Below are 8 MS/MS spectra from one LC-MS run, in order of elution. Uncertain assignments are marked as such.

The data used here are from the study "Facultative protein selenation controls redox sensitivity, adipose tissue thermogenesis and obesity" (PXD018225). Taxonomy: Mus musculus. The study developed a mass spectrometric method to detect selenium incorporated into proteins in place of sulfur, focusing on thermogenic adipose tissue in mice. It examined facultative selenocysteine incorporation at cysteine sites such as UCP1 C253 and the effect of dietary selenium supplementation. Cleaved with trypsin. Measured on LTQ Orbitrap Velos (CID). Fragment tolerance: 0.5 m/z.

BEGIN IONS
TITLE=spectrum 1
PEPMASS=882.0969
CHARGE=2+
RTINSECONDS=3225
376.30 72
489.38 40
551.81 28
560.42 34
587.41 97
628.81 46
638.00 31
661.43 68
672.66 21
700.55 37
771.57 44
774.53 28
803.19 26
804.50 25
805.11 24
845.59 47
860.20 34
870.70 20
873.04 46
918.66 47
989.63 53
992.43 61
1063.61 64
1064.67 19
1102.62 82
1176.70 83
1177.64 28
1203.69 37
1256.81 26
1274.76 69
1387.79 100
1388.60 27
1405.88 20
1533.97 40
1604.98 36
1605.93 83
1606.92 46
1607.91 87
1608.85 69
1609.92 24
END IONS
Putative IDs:
- (tmt)-K(tmt)IAFAITAIK(tmt) (near certain)
Elemental formula: C76[13C]12H150N15[15N]3O18
Order taken from the database: none
Ion assignments:
ion	m/z
y1+	376.30
y2+	489.38
b6++	551.81
y3+	560.42
b1+	587.41
b8++	638.00
y4+	661.43
a2+	672.66
b2+	700.55
b3+	771.57
y5+	774.53
y6+	845.59
parent-H2O++	873.04
b4+	918.66
b5+	989.63
y7+	992.43
y8+	1063.61
y8+ M+1	1064.67
b6+	1102.62
y9+	1176.70
y9+ M+1	1177.64
b7+	1203.69
b8-H2O+	1256.81
b8+	1274.76
b9+	1387.79
b9+ M+1	1388.60

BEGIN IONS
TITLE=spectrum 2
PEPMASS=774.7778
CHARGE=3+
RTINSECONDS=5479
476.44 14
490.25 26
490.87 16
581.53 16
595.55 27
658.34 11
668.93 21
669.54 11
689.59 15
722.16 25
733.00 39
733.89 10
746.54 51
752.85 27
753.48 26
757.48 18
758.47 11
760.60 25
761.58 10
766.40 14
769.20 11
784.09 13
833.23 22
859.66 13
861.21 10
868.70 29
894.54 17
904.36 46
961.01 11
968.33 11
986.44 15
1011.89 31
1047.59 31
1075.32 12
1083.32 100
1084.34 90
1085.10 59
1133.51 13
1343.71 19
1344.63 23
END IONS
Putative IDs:
- (tmt)-ASFSK(tmt)PLFQTVAAIC(nem)R (near certain)
Elemental formula: C101[13C]8H174N24[15N]2O27S
Order taken from the database: S4-K5, P6-L7, C15-R16
Ion assignments:
ion	m/z
b5++	490.25
b7++	595.55
y5+	658.34
b8++	668.93
b9++	733.00
y6+	757.48
y6+ M+1	758.47
b11++	833.23
b12-H2O++	859.66
b12++	868.70
y13++	894.54
b13++	904.36
b14++	961.01
y14++	968.33
y8+	986.44
y15++	1011.89
y9+	1133.51
y11+	1343.71

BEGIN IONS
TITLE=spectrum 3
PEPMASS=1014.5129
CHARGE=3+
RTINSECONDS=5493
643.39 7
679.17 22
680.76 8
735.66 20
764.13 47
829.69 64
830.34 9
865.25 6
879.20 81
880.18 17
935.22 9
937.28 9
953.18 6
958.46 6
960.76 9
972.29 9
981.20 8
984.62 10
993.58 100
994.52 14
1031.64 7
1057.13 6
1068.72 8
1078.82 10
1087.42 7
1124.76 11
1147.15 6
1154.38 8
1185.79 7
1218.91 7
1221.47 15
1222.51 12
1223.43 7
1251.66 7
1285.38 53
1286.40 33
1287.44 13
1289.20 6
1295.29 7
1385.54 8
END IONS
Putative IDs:
- (tmt)-EEIK(tmt)PVMALGMVPM(ox)C(nem)SYQMER (likely)
- (tmt)-EEIK(tmt)PVMALGMVPMC(nem)SYQM(ox)ER (long shot)
Ion assignments (best match):
ion	m/z
b8++	679.17
b9++	735.66
b10++	764.13
b11++	829.69
b12++ or y14++	879.20
y15-H2O++	935.22
b4+	958.46
y16-H2O++	984.62
y16++	993.58
b6+	1154.38
y18++	1221.47
y9+ or b7+	1285.38

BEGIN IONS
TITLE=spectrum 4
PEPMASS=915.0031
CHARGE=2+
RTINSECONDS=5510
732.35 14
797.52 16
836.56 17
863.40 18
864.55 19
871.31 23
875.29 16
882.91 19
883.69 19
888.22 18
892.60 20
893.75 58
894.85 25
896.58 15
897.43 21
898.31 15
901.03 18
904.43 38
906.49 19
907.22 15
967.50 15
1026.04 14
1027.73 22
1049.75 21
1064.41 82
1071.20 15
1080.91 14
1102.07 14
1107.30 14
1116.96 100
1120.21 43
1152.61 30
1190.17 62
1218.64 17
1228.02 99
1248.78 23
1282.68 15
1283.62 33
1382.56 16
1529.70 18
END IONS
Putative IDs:
- (tmt)-AFVGQMMTMLNK(tmt) (likely)
Ion assignments:
ion	m/z
b5+	732.35
b6+	863.40
y9+	1282.68

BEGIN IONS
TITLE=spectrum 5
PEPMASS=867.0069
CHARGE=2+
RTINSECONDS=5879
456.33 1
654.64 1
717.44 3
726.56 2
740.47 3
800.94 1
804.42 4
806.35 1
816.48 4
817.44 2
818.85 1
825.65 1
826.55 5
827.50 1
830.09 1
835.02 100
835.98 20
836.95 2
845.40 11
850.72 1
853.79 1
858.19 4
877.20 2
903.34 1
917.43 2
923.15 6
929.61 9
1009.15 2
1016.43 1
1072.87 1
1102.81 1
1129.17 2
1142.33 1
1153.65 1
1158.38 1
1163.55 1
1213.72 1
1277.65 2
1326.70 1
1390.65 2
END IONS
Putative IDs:
- (tmt)-LLNFVLPNM(ox)TLGR (very likely)
Elemental formula: C76[13C]4H134N19[15N]O20S
Order taken from the database: L1-F4, P7-R13
Ion assignments:
ion	m/z
b4+	717.44
y7+	804.42
b5+	816.48
b5+ M+1	817.44
parent-H2O++	858.19
y8+	917.43
b6+	929.61

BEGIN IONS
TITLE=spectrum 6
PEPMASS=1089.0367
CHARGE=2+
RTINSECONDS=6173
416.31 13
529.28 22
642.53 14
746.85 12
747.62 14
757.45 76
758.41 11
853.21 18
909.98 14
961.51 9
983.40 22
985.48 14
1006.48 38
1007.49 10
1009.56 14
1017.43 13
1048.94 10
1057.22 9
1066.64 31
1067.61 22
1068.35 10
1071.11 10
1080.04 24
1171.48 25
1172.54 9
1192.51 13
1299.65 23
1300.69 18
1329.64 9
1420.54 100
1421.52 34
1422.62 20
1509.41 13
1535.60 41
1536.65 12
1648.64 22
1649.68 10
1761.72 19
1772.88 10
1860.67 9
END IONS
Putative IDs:
- (tmt)-SVLLDC(nem)GEGTFGQLC(nem)R (near certain)
Elemental formula: C91[13C]4H150N23[15N]O30S2
Order taken from the database: S1-V2, G7-E8, G9-T10, F11-R16
Ion assignments:
ion	m/z
b2+	416.31
b3+	529.28
b4+	642.53
b5+	757.45
b5+ M+1	758.41
b6+	985.48
y8+	1006.48
y8+ M+1	1007.49
parent-H2O++	1080.04
b8+	1171.48
b8+ M+1	1172.54
y10+	1192.51
b10+	1329.64
y11+	1420.54
y11+ M+1	1421.52
y12+	1535.60
y12+ M+1	1536.65
y13+	1648.64
y13+ M+1	1649.68
y14+	1761.72

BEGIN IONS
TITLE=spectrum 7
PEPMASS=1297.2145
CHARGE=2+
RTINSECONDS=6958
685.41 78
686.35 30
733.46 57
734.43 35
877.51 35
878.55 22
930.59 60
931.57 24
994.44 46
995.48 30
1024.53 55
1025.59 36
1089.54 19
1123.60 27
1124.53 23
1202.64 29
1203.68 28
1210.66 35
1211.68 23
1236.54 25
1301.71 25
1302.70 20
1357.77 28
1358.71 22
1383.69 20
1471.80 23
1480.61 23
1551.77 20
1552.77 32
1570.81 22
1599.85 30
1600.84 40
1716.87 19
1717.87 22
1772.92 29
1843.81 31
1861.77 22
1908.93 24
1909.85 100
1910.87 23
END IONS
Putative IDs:
- (tmt)-AVIGDHGDEIFSVFGSPFLK(tmt) (very likely)
Elemental formula: C116[13C]8H187N25[15N]2O33
Order taken from the database: A1-D5, H6-D8, E9-I10, S12-V13, G15-S16, P17-K20
Ion assignments:
ion	m/z
b5+	685.41
b5+ M+1	686.35
y4+	733.46
y4+ M+1	734.43
y6+	877.51
y6+ M+1	878.55
b8+	994.44
b8+ M+1	995.48
y7+	1024.53
y7+ M+1	1025.59
y8+ or b9+	1123.60
y9+	1210.66
y9+ M+1	1211.68
b10+	1236.54
y10+	1357.77
y10+ M+1	1358.71
b11+	1383.69
b13-H2O+	1551.77
y12+	1599.85
b14+	1716.87
b14+ M+1	1717.87
y15+	1908.93

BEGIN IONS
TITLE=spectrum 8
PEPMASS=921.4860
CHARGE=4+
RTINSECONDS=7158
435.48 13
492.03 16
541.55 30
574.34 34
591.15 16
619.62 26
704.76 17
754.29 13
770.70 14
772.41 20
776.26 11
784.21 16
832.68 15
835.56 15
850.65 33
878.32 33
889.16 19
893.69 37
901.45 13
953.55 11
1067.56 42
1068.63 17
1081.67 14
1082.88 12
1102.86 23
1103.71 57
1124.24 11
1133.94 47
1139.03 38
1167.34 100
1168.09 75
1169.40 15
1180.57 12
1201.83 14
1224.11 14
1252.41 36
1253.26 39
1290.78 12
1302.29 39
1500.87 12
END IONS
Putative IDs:
- (tmt)-SGTVPTPLVVGLGAAC(nem)ELAQQEMEYDHK(tmt)R (near certain)
Elemental formula: C155[13C]8H262N40[15N]2O50S2
Order taken from the database: S1-V4, P5-T6, A19-Y25, D26-R29
Ion assignments:
ion	m/z
b7++	435.48
b8++	492.03
b9++	541.55
b4+	574.34
b11++	619.62
b6-H2O+	754.29
b6+	772.41
y4+	784.21
y11++	832.68
y12++	889.16
y21+++	901.45
y13++	953.55
y14++	1067.56
b9+	1081.67
y15++	1102.86
y16++	1139.03
y17++	1167.34
b10+	1180.57
y19++	1252.41